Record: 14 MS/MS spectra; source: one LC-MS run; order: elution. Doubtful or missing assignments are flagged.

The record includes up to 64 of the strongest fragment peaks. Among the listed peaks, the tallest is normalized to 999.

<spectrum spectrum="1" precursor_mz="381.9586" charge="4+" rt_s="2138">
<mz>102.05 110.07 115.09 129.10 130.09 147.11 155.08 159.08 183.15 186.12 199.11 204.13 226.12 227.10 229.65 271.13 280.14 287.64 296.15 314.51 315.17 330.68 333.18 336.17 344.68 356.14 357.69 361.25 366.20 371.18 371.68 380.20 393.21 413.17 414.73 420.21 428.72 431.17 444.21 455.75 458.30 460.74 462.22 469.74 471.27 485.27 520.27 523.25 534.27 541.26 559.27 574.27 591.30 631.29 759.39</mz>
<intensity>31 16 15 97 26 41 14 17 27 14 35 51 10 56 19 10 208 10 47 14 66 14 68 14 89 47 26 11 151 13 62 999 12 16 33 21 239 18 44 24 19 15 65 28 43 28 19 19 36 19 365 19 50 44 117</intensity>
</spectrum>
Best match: DAARPRPSSEPTLK (confidence 90%)
Share of listed intensity explained: 10%
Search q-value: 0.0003
Order not fixed by the main ion series: D1-S9, T12-L13
Annotated peaks:
mz,ion
102.05,E immonium
129.10,y1-H2O
130.09,y1-NH3
147.11,y1
159.08,a2
229.65,y4++
361.25,y3
458.30,y4
460.74,b9-H2O++
469.74,b9++
534.27,b10++
574.27,b11-NH3++
Looks chimeric with: KGPNHGPAPIPEEGK [z=4] - b2 186.12, y2 204.13, y3 333.18, y4 462.22, y5 559.27, b6 591.30, b8 759.39

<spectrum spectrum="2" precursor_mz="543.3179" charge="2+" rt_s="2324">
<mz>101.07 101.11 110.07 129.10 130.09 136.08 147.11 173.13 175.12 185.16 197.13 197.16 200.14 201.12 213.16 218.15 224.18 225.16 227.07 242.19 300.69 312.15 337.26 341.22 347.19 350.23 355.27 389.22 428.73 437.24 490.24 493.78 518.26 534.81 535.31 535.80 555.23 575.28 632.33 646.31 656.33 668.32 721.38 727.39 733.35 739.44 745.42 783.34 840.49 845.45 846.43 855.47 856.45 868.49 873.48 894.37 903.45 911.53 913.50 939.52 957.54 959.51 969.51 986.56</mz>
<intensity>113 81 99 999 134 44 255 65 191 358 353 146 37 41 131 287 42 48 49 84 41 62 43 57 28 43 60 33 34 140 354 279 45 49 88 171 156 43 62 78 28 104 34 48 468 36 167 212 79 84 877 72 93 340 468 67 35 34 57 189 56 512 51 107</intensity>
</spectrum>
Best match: VLQIREEAK (confidence 99%)
Share of listed intensity explained: 47%
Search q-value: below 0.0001
Order not fixed by the main ion series: R5-E6
Annotated peaks:
mz,ion
101.07,Q immonium
101.11,K immonium
129.10,y1-H2O
130.09,y1-NH3
147.11,y1
185.16,a2
200.14,y2-H2O
201.12,y2-NH3
213.16,b2
218.15,y2
341.22,b3
347.19,y3
428.73,y7-NH3++
437.24,y7++
493.78,y8++
632.33,y5
739.44,b6
745.42,y6
855.47,y7-H2O
856.45,y7-NH3
868.49,b7
873.48,y7
911.53,a8
939.52,b8
986.56,y8
Looks chimeric with: KLLSQEVDR [z=2] - y1 175.12, b2 242.19, b3 355.27, y3 389.22, y4 518.26, y5 646.31, y6 733.35, y7 846.43, b8 913.50, y8 959.51

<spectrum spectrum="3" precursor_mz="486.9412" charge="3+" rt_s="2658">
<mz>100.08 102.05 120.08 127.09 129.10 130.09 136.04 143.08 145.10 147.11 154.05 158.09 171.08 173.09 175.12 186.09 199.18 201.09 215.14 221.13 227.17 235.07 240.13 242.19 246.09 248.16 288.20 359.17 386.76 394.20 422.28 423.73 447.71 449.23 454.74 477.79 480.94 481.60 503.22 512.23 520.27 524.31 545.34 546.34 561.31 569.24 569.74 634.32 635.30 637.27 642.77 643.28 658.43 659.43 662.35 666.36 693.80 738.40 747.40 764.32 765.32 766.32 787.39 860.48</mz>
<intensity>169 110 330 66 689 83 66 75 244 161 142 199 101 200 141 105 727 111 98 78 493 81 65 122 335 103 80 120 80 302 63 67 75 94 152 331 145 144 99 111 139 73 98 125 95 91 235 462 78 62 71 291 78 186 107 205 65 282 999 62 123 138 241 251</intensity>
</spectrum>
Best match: ELLKAELTEEKR (confidence 65%)
Annotated peaks:
mz,ion
102.05,a1
158.09,y1-NH3
175.12,y1
215.14,a2
480.94,p-H2O+++
561.31,y4
662.35,y5

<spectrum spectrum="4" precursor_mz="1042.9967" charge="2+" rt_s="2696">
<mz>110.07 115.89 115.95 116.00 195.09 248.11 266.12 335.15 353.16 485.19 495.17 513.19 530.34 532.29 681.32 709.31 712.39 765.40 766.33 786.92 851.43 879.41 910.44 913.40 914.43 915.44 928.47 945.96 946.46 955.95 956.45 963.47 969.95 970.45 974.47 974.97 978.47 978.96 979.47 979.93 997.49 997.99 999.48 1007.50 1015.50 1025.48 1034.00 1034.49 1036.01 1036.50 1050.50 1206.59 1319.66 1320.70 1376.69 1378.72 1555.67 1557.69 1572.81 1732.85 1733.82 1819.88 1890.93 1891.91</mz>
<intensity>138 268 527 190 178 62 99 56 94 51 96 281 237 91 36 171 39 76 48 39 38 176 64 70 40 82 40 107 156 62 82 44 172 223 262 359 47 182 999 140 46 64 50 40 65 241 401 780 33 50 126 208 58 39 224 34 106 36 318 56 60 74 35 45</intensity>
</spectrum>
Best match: HGASC[Carbamidomethyl]PVGLGVSC[Carbamidomethyl]SADRNIK (confidence 99%)
Share of listed intensity explained: 60%
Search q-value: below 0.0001
Order not fixed by the main ion series: P6-V7, G10-V11, C13-D16, R17-N18
Annotated peaks:
mz,ion
110.07,H immonium
195.09,b2
248.11,b3-H2O
266.12,b3
335.15,b4-H2O
353.16,b4
485.19,a5
495.17,b5-H2O
513.19,b5
530.34,y4
709.31,b7
766.33,b8
786.92,y15++
879.41,b9
910.44,y17++
913.40,b18++
945.96,y18++
946.46,y18++ isotope
963.47,y8
969.95,b19++
970.45,b19++ isotope
974.47,y19++
974.97,y19++ isotope
1034.00,p-H2O++
1034.49,p-NH3++
1050.50,y9
1206.59,y11
1319.66,y12
1376.69,y13
1555.67,b16
1572.81,y15
1732.85,y16
1819.88,y17
1890.93,y18

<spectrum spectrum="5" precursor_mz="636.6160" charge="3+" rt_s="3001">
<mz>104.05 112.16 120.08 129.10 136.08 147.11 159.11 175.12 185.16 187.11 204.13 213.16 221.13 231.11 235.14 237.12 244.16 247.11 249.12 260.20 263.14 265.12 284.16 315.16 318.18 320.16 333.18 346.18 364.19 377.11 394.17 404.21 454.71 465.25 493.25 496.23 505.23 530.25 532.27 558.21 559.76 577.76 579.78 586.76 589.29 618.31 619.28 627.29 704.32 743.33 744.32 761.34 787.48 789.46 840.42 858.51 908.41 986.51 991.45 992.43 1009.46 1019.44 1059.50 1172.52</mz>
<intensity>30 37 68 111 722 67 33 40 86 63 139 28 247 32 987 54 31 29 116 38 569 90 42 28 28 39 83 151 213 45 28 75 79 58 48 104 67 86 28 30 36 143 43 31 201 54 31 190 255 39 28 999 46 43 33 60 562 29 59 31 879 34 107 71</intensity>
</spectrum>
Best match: AGM[Oxidation]GYC[Carbamidomethyl]GAGNIEQLHDAK (confidence 60%)
Annotated peaks:
mz,ion
104.05,M immonium
129.10,y1-H2O
136.08,Y immonium
147.11,y1
315.16,y3-H2O
333.18,y3
589.29,y11-H2O++
618.31,y12-NH3++
840.42,y7

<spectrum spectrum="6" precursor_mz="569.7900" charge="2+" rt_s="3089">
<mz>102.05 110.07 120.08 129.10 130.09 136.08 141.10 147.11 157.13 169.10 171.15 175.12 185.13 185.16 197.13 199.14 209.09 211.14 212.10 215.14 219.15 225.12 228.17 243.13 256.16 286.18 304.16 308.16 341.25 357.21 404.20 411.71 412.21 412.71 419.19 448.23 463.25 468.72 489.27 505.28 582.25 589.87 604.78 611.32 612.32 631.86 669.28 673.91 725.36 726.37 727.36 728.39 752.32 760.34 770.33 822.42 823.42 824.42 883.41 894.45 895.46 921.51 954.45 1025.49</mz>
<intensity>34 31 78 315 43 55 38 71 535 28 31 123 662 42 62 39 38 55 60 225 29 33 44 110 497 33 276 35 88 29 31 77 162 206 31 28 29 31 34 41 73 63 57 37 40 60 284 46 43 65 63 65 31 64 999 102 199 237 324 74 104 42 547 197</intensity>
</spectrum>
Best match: LAAITSYDER (confidence 99%)
Share of listed intensity explained: 62%
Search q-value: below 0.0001
Order not fixed by the main ion series: none
Annotated peaks:
mz,ion
102.05,E immonium
136.08,Y immonium
157.13,a2
175.12,y1
185.13,b2
197.13,internal-IT-H2O
215.14,internal-IT
228.17,a3
256.16,b3
286.18,internal-AIT
304.16,y2
357.21,internal-AAIT
419.19,y3
468.72,y8-H2O++
582.25,y4
669.28,y5
752.32,y6-H2O
770.33,y6
883.41,y7
954.45,y8
1025.49,y9

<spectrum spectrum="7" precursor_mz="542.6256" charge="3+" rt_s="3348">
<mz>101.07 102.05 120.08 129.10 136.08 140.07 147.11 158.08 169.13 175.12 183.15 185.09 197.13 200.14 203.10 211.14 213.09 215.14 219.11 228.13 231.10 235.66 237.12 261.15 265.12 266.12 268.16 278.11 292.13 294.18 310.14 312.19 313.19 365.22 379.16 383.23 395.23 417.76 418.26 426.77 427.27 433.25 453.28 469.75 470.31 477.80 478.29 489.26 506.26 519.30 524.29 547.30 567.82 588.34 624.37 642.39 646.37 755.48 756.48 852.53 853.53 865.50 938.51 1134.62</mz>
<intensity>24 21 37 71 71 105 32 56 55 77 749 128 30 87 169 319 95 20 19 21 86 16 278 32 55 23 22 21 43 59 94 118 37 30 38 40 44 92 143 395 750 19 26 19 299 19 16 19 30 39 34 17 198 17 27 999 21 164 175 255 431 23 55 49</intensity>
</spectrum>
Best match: TYNLPVGGHVVVENK (confidence 90%)
Share of listed intensity explained: 13%
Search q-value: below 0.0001
Order not fixed by the main ion series: T1-Y2, G7-V10, V12-E13
Annotated peaks:
mz,ion
102.05,E immonium
129.10,y1-H2O
136.08,Y immonium
147.11,y1
237.12,a2
261.15,y2
265.12,b2
379.16,b3
469.75,y9++
489.26,y4
519.30,y10++
567.82,y11++
588.34,y5
938.51,y9
1134.62,y11

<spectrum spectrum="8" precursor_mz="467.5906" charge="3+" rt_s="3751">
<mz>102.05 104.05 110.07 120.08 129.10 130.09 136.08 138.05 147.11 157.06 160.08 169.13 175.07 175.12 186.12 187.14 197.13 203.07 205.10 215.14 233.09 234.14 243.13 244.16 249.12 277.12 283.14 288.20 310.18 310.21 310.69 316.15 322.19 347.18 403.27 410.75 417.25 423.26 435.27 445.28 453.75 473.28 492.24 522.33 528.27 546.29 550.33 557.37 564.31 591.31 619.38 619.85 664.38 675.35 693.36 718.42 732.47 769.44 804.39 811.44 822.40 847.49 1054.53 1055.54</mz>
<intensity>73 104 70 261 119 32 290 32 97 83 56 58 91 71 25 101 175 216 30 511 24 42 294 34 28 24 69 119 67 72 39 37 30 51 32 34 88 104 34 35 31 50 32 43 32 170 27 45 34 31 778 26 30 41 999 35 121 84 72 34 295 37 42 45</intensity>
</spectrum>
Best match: YFLAHPDPIISK (confidence 99%)
Share of listed intensity explained: 18%
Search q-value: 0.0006
Order not fixed by the main ion series: Y1-A4, P6-D7, P8-I9
Annotated peaks:
mz,ion
110.07,H immonium
120.08,F immonium
129.10,y1-H2O
130.09,y1-NH3
136.08,Y immonium
147.11,y1
234.14,y2
283.14,a2
453.75,y8++
557.37,y5
769.44,y7
1054.53,b9
1055.54,b9 isotope
Looks chimeric with: SDIPVLYK [z=2] - b2 203.07, y2 310.18, b3 316.15, y3 423.26, y4 522.33, y5 619.38, y6 732.47, y7 847.49

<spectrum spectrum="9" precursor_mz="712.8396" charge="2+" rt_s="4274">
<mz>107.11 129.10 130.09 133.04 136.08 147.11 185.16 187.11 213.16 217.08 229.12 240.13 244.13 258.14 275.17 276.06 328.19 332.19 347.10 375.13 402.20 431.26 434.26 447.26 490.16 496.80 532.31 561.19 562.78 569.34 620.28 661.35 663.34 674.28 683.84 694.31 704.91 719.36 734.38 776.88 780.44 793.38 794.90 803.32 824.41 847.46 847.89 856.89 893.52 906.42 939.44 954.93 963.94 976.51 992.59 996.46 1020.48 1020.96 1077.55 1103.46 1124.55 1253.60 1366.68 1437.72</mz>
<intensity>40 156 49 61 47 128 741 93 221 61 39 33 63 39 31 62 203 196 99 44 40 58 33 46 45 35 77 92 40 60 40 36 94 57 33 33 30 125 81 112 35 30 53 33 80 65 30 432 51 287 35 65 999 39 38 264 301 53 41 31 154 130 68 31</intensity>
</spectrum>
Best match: SEMTELAPDYIR (confidence 90%)
Share of listed intensity explained: 6%
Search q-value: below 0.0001
Order not fixed by the main ion series: S1-E2, P8-R12
Annotated peaks:
mz,ion
136.08,Y immonium
217.08,b2
663.34,y5
734.38,y6
847.46,y7
976.51,y8
1077.55,y9
Looks chimeric with: VLDVC[Carbamidomethyl]DALEKGDYETVGQK [z=3] - y1 147.11, b2 213.16, y2 275.17, b3 328.19, y3 332.19, y4 431.26, y5 532.31, y6 661.35, y7 824.41, y8 939.44, y9 996.46, y10 1124.55, y11 1253.60, y12 1366.68, y13 1437.72

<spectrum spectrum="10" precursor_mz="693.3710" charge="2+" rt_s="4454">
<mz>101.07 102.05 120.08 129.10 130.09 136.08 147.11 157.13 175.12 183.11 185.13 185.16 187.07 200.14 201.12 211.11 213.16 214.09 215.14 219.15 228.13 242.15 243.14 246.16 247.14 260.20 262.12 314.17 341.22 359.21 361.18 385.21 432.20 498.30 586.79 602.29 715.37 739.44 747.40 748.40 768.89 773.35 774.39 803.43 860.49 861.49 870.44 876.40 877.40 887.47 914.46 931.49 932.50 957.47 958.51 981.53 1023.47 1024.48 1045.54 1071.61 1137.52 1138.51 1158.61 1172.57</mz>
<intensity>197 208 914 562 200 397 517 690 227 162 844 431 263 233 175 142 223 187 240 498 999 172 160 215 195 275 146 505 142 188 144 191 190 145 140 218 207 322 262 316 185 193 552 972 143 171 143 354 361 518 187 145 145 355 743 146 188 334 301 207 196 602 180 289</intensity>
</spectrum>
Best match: INLNQPM[Oxidation]ADILK (confidence 90%)
Share of listed intensity explained: 26%
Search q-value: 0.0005
Order not fixed by the main ion series: I1-N2, P6-I10
Annotated peaks:
mz,ion
101.07,Q immonium
129.10,y1-H2O
130.09,y1-NH3
147.11,y1
200.14,a2
211.11,b2-NH3
228.13,b2
260.20,y2
341.22,b3
803.43,y7
914.46,y8-NH3
931.49,y8
932.50,y8 isotope
1045.54,y9
1158.61,y10
Looks chimeric with: VFNFC[Carbamidomethyl]IQDSPR [z=2] - y1 175.12, b2 247.14, y3 359.21, b3 361.18, y5 602.29, y6 715.37

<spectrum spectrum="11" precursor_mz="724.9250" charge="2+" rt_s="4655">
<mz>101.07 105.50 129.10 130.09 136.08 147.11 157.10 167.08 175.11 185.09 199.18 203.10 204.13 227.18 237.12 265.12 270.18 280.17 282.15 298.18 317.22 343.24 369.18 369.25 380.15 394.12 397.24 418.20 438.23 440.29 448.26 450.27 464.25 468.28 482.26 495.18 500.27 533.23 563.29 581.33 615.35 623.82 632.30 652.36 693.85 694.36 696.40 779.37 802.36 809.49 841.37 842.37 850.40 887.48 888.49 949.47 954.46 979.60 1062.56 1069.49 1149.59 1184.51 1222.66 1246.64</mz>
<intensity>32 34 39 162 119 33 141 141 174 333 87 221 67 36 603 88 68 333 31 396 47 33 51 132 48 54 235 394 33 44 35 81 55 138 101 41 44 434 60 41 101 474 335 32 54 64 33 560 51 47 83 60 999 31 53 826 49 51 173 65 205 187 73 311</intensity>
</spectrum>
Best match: ILGDAGILANPAPVK (confidence 90%)
Share of listed intensity explained: 7%
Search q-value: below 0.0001
Order not fixed by the main ion series: G3-A5, G6-I7, A9-A12, P13-V14
Annotated peaks:
mz,ion
129.10,y1-H2O
130.09,y1-NH3
147.11,y1
199.18,a2
227.18,b2
343.24,y3
397.24,y4-NH3
696.40,y7
809.49,y8
979.60,y10
Looks chimeric with: TTPSIVAFVDGGER [z=2] - b2 203.10, y4 418.20, b5 500.27, y5 533.23, y6 632.30, y7 779.37, y8 850.40, y9 949.47, y10 1062.56, y11 1149.59, y12 1246.64

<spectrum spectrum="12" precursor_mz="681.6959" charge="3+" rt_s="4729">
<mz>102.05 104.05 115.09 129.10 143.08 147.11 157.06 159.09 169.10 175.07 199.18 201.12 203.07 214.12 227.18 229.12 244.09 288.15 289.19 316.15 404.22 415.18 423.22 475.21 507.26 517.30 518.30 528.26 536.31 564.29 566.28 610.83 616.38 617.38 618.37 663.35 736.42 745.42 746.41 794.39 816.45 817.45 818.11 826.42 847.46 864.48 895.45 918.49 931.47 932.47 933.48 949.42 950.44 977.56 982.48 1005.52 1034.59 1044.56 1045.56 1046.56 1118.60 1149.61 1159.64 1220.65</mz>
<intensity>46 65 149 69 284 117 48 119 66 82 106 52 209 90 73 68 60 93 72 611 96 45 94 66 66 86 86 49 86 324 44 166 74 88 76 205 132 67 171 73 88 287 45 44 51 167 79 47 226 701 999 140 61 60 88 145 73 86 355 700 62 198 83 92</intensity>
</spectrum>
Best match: WSVNEPIVISTADADGLKK (confidence 90%)
Share of listed intensity explained: 12%
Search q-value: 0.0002
Order not fixed by the main ion series: W1-I7, D13-K18
Annotated peaks:
mz,ion
102.05,E immonium
129.10,y1-H2O
147.11,y1
159.09,W immonium
746.41,y7
817.45,y8
826.42,b7
918.49,y9
1005.52,y10
1118.60,y11
Looks chimeric with: SDIIDAEVLDAAK [z=2] - b2 203.07, b3 316.15, y4 404.22, y5 517.30, y8 816.45, y9 931.47, y10 1044.56

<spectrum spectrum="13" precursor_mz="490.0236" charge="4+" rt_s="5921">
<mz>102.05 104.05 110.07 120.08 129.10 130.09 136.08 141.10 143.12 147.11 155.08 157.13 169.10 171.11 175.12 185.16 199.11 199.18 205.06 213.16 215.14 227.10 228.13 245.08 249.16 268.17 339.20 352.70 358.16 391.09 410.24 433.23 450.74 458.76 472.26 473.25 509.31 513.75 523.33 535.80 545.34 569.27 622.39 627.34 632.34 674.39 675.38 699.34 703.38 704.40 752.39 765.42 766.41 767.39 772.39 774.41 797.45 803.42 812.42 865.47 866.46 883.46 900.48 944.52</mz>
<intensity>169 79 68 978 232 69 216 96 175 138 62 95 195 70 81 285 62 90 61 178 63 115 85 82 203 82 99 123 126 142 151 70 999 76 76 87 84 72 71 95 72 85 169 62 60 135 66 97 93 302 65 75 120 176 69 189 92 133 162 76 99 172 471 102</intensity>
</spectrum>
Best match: FGGKLEAAIGIPEEELRK (confidence 99%)
Share of listed intensity explained: 45%
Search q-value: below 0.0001
Order not fixed by the main ion series: F1-E6, E15-R17
Annotated peaks:
mz,ion
102.05,E immonium
120.08,F immonium
129.10,y1-H2O
130.09,y1-NH3
147.11,y1
268.17,internal-GIP
450.74,y7++
535.80,y9++
545.34,y4
632.34,b6
674.39,y5
675.38,a7
703.38,b7
774.41,b8
803.42,y6
883.46,y7-NH3
900.48,y7
944.52,b10

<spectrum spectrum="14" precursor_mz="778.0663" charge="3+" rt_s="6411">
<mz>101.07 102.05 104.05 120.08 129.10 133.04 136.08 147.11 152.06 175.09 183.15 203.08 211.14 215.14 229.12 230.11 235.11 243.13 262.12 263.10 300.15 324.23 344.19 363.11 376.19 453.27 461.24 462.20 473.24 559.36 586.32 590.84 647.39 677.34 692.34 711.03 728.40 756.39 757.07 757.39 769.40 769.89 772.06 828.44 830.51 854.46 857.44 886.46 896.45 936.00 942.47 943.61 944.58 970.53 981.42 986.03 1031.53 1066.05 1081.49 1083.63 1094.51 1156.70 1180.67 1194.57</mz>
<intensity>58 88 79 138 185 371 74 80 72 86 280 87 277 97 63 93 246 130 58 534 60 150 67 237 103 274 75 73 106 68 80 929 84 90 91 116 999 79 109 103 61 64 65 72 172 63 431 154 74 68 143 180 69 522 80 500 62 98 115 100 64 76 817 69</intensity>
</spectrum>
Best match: FGGAEVFIKPASHGTGVVAGGAM[Oxidation]R (confidence 90%)
Share of listed intensity explained: 11%
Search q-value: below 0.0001
Order not fixed by the main ion series: F1-G3, A4-E5, F7-I8, P10-V17, V18-R24
Annotated peaks:
mz,ion
102.05,E immonium
104.05,M immonium
120.08,F immonium
262.12,b3
462.20,b5
677.34,y7
692.34,y15++
756.39,y16++
769.89,b16-H2O++
772.06,p-H2O+++
828.44,b17++
854.46,y18-CH4SO++
886.46,y18++
936.00,y19++
Looks chimeric with: MAC[Carbamidomethyl]PDMTLEQNVLSALGQVKK [z=3] - y1 147.11, b2 203.08, b3 363.11, y5 559.36, y8 830.51, y11 1156.70

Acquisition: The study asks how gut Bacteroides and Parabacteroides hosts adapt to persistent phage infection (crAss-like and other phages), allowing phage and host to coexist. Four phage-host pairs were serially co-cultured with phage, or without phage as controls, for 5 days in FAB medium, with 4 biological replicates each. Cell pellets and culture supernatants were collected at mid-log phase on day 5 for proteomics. The enzyme used for digestion was trypsin. The instrument was Orbitrap Exploris 480, and the fragmentation method was HCD.